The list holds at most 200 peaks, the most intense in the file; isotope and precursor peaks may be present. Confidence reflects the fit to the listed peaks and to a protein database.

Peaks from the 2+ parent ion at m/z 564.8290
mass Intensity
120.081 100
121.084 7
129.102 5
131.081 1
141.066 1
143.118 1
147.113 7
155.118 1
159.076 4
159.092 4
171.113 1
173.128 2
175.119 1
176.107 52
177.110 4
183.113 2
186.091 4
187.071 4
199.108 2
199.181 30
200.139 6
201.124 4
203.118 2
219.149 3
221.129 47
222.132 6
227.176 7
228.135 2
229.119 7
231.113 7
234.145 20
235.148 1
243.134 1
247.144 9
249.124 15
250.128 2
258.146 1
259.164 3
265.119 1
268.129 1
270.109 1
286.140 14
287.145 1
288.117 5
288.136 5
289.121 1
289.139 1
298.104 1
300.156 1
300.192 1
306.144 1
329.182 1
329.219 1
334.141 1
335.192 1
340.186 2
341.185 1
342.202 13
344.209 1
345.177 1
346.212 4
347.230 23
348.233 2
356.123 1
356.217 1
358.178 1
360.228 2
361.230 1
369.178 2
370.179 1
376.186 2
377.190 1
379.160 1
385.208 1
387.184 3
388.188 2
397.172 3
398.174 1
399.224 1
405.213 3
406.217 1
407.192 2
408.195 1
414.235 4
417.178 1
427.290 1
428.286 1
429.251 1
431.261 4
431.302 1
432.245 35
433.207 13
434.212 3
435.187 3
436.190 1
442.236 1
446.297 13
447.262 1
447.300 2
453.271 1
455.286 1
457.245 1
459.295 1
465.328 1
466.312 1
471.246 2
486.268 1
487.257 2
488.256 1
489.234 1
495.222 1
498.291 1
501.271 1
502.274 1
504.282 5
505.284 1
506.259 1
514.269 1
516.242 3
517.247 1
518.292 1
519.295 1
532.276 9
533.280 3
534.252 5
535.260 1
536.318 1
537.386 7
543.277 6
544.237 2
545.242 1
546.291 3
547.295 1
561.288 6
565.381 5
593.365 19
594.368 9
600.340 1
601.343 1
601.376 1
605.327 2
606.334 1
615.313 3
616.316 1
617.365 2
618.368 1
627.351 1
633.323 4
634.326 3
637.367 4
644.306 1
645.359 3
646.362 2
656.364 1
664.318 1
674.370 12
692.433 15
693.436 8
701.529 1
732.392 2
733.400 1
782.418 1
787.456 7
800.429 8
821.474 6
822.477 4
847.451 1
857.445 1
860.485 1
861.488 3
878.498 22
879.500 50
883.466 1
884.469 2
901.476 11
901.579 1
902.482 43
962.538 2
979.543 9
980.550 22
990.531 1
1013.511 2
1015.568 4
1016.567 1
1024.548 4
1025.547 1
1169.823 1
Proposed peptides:
1) LIDILEPTSK: 99%
Modifications: none; Elemental formula: C51H89N11O17; Backbone bonds with an ion: 9 of 9; Neutral mass: 1127.643 Da; Stretches of unproven order: none
Identified fragments: y1-H2O at 129.10, y1 at 147.11, a2 at 199.18, b2 at 227.18, y2 at 234.15, y2 iso1 at 235.15, int. PTS-H2O at 268.13, int. PTS at 286.14, int. PTS iso1 at 287.15, y3 at 335.19, int. LEP at 340.19, b3 at 342.20, int. ILE at 356.22, y4-H2O at 414.24, a4 at 427.29, y4 at 432.25, int. ILEP at 453.27, b4 at 455.29, int. DILE at 471.25, y5-H2O at 543.28, y5 at 561.29, y6-H2O at 656.36, y6 at 674.37, y7 at 787.46, y8-H2O at 884.47, y8 at 902.48, y9 at 1015.57, y9 iso1 at 1016.57
Another precursor seems to contribute: FTGEVFVLSK (2+, m/z 563.81): b2 at 249.12, b3 at 306.14, y3 at 347.23, b4 at 435.19, y4 at 446.30, b5 at 534.25, y5 at 593.37, y6 at 692.43, y7 at 821.47, y8 at 878.50, y9 at 979.54

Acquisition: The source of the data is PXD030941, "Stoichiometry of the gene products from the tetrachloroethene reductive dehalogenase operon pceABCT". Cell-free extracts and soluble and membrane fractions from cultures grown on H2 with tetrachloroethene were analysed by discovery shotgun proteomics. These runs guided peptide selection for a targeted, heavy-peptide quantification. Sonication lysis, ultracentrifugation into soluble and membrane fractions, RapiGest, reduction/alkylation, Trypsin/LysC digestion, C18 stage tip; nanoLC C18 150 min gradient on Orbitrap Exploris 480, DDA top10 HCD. Peptides were generated by digestion with trypsin. Instrument used: Orbitrap Exploris 480.